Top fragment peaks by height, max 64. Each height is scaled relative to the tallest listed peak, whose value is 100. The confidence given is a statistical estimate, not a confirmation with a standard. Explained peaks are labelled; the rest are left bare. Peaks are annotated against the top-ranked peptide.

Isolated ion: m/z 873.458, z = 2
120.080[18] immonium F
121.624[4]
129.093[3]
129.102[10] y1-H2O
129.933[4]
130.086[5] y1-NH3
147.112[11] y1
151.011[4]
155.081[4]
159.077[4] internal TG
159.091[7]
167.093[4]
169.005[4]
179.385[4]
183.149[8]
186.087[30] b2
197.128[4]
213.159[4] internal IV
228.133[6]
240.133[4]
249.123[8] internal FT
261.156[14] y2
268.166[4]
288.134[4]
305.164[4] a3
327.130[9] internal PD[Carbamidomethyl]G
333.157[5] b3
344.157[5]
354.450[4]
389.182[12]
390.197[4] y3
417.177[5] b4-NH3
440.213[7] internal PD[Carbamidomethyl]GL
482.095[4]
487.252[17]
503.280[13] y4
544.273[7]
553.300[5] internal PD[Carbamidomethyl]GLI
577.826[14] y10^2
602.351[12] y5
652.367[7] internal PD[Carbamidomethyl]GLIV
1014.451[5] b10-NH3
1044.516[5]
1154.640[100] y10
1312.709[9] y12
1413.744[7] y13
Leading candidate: ANFTGTPD[Carbamidomethyl]GLIVIENK (likely, 70%) or anything else (long shot, 30%)

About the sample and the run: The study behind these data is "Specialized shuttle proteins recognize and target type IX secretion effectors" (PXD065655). Sample organism: Flavobacterium johnsoniae. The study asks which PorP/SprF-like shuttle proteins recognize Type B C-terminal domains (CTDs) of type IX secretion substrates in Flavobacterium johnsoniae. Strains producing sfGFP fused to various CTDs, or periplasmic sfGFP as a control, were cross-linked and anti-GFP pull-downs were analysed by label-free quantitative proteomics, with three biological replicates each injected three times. Recorded for this sample: strain: CJ1827 (streptomycin-resistant derivative of ATCC 17061); material: cell lysate; medium: Casitone Yeast Extract (CYE); extract: anti-GFP co-immunoprecipitation after DSSO cross-linking. For digestion, trypsin was used. Measured on Q Exactive Plus. Peaks come from MaxQuant's processed lists, in which most multiply charged fragments are given as 1+.